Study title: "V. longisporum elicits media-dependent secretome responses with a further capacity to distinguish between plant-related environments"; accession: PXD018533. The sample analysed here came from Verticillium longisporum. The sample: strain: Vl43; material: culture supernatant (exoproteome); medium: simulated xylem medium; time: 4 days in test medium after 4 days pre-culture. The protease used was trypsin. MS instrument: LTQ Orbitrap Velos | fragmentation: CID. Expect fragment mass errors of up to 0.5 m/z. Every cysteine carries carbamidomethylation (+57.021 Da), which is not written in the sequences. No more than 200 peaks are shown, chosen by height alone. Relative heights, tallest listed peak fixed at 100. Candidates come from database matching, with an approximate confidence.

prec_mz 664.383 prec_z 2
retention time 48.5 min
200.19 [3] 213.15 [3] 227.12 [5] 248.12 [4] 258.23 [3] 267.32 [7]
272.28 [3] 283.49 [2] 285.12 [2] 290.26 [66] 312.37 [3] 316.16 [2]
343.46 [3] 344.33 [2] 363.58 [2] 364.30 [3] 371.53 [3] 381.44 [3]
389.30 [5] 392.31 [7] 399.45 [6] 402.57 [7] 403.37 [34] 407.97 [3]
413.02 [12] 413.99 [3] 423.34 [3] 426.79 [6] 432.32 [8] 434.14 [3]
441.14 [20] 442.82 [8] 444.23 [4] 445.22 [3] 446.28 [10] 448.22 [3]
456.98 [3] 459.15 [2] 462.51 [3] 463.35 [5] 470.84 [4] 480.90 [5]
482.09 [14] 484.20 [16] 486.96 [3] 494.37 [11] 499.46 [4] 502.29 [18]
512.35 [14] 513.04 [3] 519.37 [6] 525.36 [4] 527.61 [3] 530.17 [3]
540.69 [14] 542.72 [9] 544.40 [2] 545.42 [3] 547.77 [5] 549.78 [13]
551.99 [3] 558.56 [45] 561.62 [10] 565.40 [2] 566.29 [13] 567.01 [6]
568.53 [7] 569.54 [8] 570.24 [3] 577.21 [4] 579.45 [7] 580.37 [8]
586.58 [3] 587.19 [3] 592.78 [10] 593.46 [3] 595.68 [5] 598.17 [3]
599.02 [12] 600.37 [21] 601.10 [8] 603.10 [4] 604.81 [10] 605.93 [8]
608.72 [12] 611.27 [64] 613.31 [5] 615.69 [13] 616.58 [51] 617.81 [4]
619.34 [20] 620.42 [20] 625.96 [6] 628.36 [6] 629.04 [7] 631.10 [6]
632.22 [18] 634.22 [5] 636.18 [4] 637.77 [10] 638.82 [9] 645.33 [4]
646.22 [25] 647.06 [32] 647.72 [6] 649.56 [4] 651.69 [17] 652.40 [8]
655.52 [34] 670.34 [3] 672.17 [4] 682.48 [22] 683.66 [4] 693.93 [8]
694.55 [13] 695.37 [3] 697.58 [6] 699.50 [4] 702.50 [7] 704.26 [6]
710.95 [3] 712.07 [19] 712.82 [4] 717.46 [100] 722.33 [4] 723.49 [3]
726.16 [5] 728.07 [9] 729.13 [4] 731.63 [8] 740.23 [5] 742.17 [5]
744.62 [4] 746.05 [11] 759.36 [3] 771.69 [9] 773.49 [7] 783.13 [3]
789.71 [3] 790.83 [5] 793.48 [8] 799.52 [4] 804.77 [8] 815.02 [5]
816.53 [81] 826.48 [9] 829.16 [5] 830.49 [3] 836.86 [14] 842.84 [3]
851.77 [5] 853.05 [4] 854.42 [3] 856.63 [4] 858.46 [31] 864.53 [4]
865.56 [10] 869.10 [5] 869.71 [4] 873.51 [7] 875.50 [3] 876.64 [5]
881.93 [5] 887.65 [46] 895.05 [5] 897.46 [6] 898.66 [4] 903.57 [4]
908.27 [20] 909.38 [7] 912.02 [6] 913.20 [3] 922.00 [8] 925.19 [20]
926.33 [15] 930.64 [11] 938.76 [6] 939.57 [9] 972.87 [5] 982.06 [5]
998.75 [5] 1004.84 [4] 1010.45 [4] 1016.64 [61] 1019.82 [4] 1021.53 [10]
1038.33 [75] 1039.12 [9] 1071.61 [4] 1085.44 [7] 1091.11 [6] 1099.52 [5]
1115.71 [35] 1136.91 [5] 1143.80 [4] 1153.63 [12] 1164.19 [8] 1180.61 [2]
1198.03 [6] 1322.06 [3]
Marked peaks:
717.46: y6
816.53: y7
290.26: y2
611.27: b6
1016.64: y9
616.58: y5
887.65: y8
558.56: y10^2+
1115.71: y10
403.37: y3
655.52: prec-H2O^2+
441.14: b4
502.29: y4
512.35: b5
694.55: b7-H2O
1153.63: b11
494.37: b5-H2O
826.48: b8
423.34: b4-H2O
213.15: b2
593.46: b6-H2O
695.37: b7-H2O isotope
312.37: b3
Proposed sequence: VLVEAVTNVLDR, probability 99%
PTMs: none | Formula: C58H102N16O19 | Theoretical neutral mass: 1326.7507 Da | Share of listed intensity explained: 36% | Backbone bonds with an ion: 10 of 11 | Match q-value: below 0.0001 | Residues the ladder does not order: V1-L2